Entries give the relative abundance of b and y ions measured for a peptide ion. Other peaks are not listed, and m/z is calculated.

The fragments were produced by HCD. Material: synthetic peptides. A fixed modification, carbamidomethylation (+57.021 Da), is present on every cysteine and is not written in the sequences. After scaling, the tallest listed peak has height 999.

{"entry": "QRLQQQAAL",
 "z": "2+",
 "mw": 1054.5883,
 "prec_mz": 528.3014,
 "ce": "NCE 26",
 "ms2": [[132.102, 160, "y1"], [203.139, 338, "y2"], [263.658, 4, "b4++"], [274.176, 61, "y3"], [285.167, 43, "b2"], [327.688, 82, "b5++"], [391.717, 564, "b6++"], [398.251, 41, "b3"], [402.235, 31, "y4"], [427.236, 999, "b7++"], [462.754, 373, "b8++"], [526.310, 168, "b4"], [530.293, 37, "y5"], [654.368, 199, "b5"], [658.352, 6, "y6"], [771.436, 12, "y7"], [782.427, 262, "b6"], [853.464, 479, "b7"], [924.501, 221, "b8"]]}

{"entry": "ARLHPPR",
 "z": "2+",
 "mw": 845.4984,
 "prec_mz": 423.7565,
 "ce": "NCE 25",
 "ms2": [[175.119, 571, "y1"], [228.146, 244, "b2"], [253.645, 64, "y4++"], [272.172, 144, "y2"], [341.230, 61, "b3"], [369.224, 918, "y3"], [478.288, 999, "b4"], [506.283, 325, "y4"], [575.341, 52, "b5"], [619.367, 606, "y5"], [672.394, 146, "b6"]]}

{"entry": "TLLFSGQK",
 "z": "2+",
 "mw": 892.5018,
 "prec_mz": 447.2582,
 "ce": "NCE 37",
 "ms2": [[147.113, 650, "y1"], [215.139, 746, "b2"], [275.171, 137, "y2"], [328.223, 29, "b3"], [332.193, 416, "y3"], [419.225, 976, "y4"], [566.293, 800, "y5"], [679.377, 999, "y6"], [792.461, 25, "y7"]]}

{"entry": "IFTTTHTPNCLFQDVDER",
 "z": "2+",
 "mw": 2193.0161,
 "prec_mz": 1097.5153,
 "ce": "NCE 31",
 "ms2": [[175.119, 182, "y1"], [261.160, 124, "b2"], [304.162, 999, "y2"], [362.207, 88, "b3"], [419.188, 109, "y3"], [518.257, 265, "y4"], [633.284, 94, "y5"], [701.362, 282, "b6"], [761.342, 109, "y6"], [802.409, 595, "b7"], [815.868, 143, "y13++"], [866.391, 75, "y14++"], [908.411, 196, "y7"], [916.915, 40, "y15++"], [967.439, 128, "y16++"], [1021.495, 38, "y8"], [1181.526, 30, "y9"], [1392.621, 971, "y11"], [1493.669, 224, "y12"], [1630.728, 41, "y13"]]}

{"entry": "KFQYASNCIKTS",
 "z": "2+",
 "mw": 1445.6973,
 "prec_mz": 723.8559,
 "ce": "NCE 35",
 "ms2": [[106.050, 69, "y1"], [207.098, 320, "y2"], [276.171, 357, "b2"], [335.193, 999, "y3"], [404.229, 459, "b3"], [420.206, 140, "b7++"], [448.277, 92, "y4"], [500.221, 223, "b8++"], [567.293, 211, "b4"], [608.307, 94, "y5"], [638.330, 279, "b5"], [671.335, 188, "b11++"], [722.350, 65, "y6"], [725.362, 148, "b6"], [809.382, 115, "y7"], [839.405, 246, "b7"], [880.419, 126, "y8"], [999.435, 301, "b8"], [1043.483, 127, "y9"], [1112.519, 234, "b9"], [1171.541, 65, "y10"], [1240.614, 29, "b10"], [1318.610, 33, "y11"]]}

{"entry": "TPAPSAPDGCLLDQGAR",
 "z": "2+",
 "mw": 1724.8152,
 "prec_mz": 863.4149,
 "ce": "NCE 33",
 "ms2": [[175.119, 205, "y1"], [199.108, 550, "b2"], [270.145, 472, "b3"], [303.178, 95, "y3"], [431.236, 588, "y4"], [525.267, 314, "b6"], [546.263, 133, "y5"], [601.285, 293, "y11++"], [636.804, 110, "y12++"], [659.347, 117, "y6"], [728.846, 387, "y14++"], [764.365, 78, "y15++"], [772.431, 121, "y7"], [932.462, 82, "y8"], [989.483, 461, "y9"], [1104.510, 115, "y10"], [1201.563, 999, "y11"], [1272.600, 174, "y12"], [1359.632, 217, "y13"], [1456.685, 401, "y14"], [1527.722, 152, "y15"]]}

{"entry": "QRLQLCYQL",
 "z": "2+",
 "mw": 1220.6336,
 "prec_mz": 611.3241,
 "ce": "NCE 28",
 "ms2": [[132.102, 129, "y1"], [260.160, 211, "y2"], [400.216, 244, "b6++"], [481.747, 232, "b7++"], [526.310, 359, "b4"], [639.394, 599, "b5"], [799.424, 999, "b6"], [962.488, 739, "b7"], [1090.546, 184, "b8"]]}

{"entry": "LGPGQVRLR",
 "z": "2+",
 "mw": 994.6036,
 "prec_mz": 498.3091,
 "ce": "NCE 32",
 "ms2": [[171.113, 72, "b2"], [175.119, 389, "y1"], [288.203, 70, "y2"], [325.187, 15, "b4"], [336.219, 10, "y5++"], [364.730, 13, "y6++"], [411.253, 11, "b8++"], [413.256, 994, "y7++"], [441.767, 999, "y8++"], [444.304, 39, "y3"], [453.246, 22, "b5"], [543.373, 52, "y4"], [552.314, 16, "b6"], [671.431, 23, "y5"], [708.415, 140, "b7"], [728.453, 62, "y6"], [825.505, 59, "y7"], [882.527, 66, "y8"]]}

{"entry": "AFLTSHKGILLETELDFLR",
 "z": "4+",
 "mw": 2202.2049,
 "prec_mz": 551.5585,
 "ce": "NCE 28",
 "ms2": [[175.119, 93, "y1"], [218.139, 13, "y3++"], [219.113, 229, "b2"], [275.653, 13, "y4++"], [288.203, 145, "y2"], [332.195, 142, "y5++"], [332.197, 142, "b3"], [433.245, 33, "b4"], [435.271, 458, "y3"], [447.240, 12, "y7++"], [478.272, 13, "b9++"], [534.814, 81, "b10++"], [550.298, 999, "y4"], [551.979, 151, "b15+++"], [590.321, 28, "b16+++"], [591.356, 61, "b11++"], [655.877, 160, "b12++"], [662.374, 42, "y17+++"], [663.382, 521, "y5"], [706.401, 190, "b13++"], [709.898, 15, "y12++"], [770.922, 275, "b14++"], [792.425, 155, "y6"], [884.978, 42, "b16++"], [893.473, 71, "y7"], [955.536, 17, "b9"], [1022.515, 13, "y8"], [1068.620, 31, "b10"]]}